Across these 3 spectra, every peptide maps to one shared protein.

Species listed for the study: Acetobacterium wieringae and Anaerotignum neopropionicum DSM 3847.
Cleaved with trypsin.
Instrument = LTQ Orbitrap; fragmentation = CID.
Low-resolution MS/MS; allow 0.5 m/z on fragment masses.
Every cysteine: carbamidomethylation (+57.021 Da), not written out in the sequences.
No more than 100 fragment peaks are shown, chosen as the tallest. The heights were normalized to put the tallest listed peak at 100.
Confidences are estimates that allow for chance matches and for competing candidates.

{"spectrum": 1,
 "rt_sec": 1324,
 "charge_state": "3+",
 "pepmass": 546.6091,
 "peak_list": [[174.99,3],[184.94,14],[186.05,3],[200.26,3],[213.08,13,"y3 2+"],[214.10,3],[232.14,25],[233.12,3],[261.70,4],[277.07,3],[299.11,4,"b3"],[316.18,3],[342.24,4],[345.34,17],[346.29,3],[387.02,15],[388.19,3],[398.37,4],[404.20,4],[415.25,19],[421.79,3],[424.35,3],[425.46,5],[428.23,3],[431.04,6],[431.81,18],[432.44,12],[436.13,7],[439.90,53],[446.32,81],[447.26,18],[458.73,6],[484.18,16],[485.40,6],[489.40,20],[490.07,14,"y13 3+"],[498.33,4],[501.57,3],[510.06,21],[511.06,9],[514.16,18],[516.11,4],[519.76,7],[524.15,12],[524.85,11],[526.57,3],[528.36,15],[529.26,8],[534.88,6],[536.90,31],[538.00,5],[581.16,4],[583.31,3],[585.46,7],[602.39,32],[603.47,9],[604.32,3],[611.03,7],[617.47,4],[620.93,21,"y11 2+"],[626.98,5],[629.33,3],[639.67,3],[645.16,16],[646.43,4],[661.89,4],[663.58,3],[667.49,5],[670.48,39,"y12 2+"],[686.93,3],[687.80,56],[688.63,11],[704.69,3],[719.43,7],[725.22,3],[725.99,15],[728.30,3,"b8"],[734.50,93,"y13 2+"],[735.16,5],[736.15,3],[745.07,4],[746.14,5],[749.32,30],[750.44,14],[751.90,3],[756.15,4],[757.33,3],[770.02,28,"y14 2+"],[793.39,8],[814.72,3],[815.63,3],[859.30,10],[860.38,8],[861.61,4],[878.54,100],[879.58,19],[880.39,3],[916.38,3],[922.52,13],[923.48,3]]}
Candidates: {"VAQVAMGADKNQFMK": "almost certain, 99%"}

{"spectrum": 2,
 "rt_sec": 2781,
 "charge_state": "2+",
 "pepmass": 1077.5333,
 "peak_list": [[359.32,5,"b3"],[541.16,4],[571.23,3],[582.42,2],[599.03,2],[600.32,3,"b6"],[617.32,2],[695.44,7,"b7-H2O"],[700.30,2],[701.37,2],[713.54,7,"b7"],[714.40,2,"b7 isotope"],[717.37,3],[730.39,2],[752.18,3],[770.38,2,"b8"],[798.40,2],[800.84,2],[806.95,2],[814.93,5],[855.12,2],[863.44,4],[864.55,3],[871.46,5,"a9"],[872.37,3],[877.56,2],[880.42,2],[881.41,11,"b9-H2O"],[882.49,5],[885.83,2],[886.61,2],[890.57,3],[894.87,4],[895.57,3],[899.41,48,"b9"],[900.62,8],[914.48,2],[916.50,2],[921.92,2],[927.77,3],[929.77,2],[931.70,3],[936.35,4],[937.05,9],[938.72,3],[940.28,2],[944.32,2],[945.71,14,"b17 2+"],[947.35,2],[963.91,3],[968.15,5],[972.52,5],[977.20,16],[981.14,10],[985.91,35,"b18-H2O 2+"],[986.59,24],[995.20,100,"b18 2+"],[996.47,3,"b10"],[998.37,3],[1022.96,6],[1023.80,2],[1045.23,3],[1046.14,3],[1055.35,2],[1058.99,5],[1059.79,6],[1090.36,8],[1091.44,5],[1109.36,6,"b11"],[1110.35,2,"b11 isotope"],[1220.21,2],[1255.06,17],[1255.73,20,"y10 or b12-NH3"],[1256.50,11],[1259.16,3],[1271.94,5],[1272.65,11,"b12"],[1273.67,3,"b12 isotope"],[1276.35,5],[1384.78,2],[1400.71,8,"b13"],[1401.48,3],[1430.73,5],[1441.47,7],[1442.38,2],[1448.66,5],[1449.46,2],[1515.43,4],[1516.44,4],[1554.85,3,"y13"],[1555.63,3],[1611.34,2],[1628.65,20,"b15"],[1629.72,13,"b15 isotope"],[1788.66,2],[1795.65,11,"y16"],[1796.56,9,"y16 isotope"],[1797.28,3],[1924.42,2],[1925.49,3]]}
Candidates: {"TKEPGSLGEPLYQDICTVF": "almost certain, 99%"}

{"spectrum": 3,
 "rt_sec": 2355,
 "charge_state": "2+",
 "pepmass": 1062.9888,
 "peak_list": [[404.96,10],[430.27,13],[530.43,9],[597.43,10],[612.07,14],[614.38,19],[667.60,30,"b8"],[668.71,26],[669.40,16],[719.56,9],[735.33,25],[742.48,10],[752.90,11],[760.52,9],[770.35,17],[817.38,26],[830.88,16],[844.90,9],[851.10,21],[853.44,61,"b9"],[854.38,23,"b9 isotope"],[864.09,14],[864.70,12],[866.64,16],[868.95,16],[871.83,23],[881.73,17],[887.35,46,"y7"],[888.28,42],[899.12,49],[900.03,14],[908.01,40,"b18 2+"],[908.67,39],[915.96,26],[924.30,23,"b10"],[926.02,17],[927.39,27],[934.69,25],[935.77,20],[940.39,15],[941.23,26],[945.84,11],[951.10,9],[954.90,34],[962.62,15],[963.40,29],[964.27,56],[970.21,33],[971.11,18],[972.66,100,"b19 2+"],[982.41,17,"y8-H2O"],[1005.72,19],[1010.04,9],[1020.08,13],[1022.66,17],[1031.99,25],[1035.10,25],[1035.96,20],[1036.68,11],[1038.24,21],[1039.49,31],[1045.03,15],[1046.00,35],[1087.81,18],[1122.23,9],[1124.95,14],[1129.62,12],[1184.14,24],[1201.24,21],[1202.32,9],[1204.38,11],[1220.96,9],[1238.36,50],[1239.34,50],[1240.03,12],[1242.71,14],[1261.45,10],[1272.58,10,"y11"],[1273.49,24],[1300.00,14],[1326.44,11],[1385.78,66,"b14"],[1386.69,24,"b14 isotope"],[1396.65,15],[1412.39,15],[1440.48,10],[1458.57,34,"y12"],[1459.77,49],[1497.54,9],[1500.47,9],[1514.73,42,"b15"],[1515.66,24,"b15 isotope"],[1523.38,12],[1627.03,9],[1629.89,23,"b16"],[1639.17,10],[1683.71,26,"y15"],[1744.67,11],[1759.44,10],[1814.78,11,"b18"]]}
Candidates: {"NAAGKGPAWANSLFEDNAEY": "almost certain, 99%"}

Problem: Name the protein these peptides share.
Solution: Pyruvate:ferredoxin oxidoreductase (nifJ, A0A1F2PLS7, Acetobacterium wieringae).

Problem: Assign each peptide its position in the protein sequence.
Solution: TKEPGSLGEPLYQDICTVF (330-348), NAAGKGPAWANSLFEDNAEY (855-874), VAQVAMGADKNQFMK (1041-1055).

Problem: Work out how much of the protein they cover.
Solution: 54 of its 1174 residues (5%).